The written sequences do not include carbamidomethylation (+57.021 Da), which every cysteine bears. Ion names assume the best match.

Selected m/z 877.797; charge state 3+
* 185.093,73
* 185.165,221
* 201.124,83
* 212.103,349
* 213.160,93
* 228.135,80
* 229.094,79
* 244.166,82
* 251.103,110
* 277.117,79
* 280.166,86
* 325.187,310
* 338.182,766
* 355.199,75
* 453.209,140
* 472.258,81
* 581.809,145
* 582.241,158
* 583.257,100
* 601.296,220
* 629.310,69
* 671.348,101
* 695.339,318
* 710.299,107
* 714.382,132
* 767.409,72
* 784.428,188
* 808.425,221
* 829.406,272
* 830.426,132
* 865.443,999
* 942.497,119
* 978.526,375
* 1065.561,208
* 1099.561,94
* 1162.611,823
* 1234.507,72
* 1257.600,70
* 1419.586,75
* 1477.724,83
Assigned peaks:
y2	338.182
y3	453.209
y5	695.339
y6	808.425
y7	865.443
y8	978.526
y9	1065.561
y10	1162.611
y10++	581.809
y13	1477.724
b2	213.160
a2	185.165
int. PS	185.093
int. LS	201.124
int. PN	212.103
int. NL	228.135
int. NN	229.094
int. FE	277.117
int. LPN	325.187
int. PSLG	355.199
int. PNLF	472.258
int. PNLFE	601.296
int. PNLFEL	714.382
Match: VLPNLFELDLSNNPSLGLLEDYR
Match confidence: 0.99
Mods: none
Formula: C119H187N29O38
Theoretical neutral mass: 2630.3592 Da
Bonds covered: 10 of 22
Precursor neutral mass: 2630.369 Da
Order not fixed by the main ion series: V1-L2, P3-L10, S11-N13, L19-E20, Y22-R23

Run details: Digestion: trypsin. The experiment used HCD for fragmentation.